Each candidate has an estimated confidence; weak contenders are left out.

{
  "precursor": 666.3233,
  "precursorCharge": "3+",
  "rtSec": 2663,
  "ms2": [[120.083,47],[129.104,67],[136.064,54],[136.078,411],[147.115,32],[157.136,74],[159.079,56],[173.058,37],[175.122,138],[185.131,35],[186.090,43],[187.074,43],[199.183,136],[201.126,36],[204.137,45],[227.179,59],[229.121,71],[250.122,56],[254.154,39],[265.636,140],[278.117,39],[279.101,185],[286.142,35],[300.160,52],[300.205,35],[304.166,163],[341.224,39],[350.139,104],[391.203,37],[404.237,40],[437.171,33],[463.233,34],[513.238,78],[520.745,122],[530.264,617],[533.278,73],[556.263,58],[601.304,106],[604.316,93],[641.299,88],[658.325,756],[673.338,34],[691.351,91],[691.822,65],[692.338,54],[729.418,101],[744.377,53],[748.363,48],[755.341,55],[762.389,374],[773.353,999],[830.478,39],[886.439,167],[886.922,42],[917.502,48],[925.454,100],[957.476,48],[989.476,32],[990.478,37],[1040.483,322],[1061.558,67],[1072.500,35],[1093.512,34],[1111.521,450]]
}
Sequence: KGFAEASAYDAIDGAPEER (confidence 0.99)
Elemental formula: C86H129N23O32
Monoisotopic mass: 1995.9174 Da
Explained intensity: 84%
Protein: Elongation factor Tu (tuf, A0A1D2KGU1)
Observed mass: 1995.948 Da
Order taken from the database: K1-A4, P16-E17
Assignments: 120.083 (F immonium) | 136.078 (Y immonium) | 157.136 (AI-CO internal) | 159.079 (AS internal) | 173.058 (DG internal) | 175.122 (y1) | 185.131 (AI internal) | 187.074 (DA internal) | 201.126 (ID-CO internal) | 229.121 (ID internal) | 265.636 (y4(2+)) | 279.101 (YD internal) | 286.142 (IDG internal) | 300.160 (DAI internal) | 304.166 (y2) | 350.139 (AYD internal) | 404.237 (b4) | 437.171 (SAYD internal) | 463.233 (b9(2+)) | 513.238 (y4-NH3) | 520.745 (b10(2+)) | 530.264 (y4) | 533.278 (b5) | 556.263 (b11(2+)) | 601.304 (y5) | 604.316 (b6) | 641.299 (y6-NH3) | 658.325 (y6) | 673.338 (b7-H2O) | 691.351 (b7) | 744.377 (b8-H2O) | 755.341 (y7-H2O) | 762.389 (b8) | 773.353 (y7) | 886.439 (y8) | 925.454 (b9) | 957.476 (y9) | 1040.483 (b10) | 1072.500 (y10) | 1093.512 (b11-H2O) | 1111.521 (b11)

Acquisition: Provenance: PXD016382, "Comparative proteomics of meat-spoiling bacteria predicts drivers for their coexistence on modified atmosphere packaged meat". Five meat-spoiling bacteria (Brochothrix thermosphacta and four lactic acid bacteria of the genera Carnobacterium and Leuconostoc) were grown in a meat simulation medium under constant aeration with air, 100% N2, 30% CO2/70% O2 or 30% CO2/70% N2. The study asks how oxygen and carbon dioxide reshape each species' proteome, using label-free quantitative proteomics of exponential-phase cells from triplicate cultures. Sample details: material: bacterial cells; medium: meat simulation medium; time: exponential growth phase. The proteins were cleaved with trypsin. Precursors were fragmented using HCD; instrument: Q Exactive HF-X.